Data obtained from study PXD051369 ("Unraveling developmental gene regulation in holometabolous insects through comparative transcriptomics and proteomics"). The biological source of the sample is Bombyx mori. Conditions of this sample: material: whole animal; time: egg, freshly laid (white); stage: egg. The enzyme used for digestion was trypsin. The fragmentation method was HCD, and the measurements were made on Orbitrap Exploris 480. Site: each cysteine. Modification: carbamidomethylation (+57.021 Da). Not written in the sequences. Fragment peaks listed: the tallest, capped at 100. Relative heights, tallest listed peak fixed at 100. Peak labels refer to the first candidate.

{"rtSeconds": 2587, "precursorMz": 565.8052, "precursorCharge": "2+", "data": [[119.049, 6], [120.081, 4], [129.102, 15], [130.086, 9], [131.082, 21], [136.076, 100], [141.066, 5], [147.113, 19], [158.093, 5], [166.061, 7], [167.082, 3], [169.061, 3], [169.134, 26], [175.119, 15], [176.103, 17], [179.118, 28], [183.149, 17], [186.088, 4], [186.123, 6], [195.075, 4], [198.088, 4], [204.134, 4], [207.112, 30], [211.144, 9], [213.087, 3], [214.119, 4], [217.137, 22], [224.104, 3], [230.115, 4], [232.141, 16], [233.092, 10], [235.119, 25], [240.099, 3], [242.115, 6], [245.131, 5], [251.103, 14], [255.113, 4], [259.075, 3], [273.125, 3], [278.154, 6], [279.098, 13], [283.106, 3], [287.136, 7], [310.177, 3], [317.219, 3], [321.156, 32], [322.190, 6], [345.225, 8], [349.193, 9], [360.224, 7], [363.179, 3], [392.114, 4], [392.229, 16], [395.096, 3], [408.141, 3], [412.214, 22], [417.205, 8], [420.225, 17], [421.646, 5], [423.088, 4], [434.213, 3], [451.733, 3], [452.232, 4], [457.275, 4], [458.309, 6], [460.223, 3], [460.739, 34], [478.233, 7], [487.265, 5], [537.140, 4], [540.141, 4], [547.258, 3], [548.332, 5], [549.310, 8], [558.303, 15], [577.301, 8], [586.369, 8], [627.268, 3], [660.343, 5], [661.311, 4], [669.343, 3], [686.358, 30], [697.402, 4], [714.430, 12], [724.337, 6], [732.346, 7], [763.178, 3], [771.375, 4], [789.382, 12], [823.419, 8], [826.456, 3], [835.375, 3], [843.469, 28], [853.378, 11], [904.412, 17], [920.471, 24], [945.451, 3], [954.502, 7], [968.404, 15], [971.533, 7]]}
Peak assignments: 175.119 = y1+ | 487.265 = y5+ | 558.303 = y6+ | 686.358 = y7+ | 823.419 = y8+ | 412.214 = y8++ | 920.471 = y9+ | 460.739 = y9++ | 211.144 = b2+ | 158.093 = y1-NH3+ | 451.733 = y9-H2O++ | 278.154 = b5-H2O++ | 771.375 = b8-NH3+ | 183.149 = a2+ | 224.104 = int(SGP-H2O) | 242.115 = int(SGP) | 287.136 = int(QAS) | 363.179 = int(PHQ) | 434.213 = int(PHQA)
Ranked matches:
- PLPHQASGPAR [confident]
Elemental formula: C49H79N17O14
Calculated mass: 1129.5992 Da
Mass error: -3.0 ppm
Explained intensity: 22%
Bond coverage: 6 of 10
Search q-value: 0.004
Protein match: Eukaryotic translation initiation factor 4E transporter-like (A0A8R2QZT8)
Taxon: Bombyx mori
Termini: one end was not made by the enzyme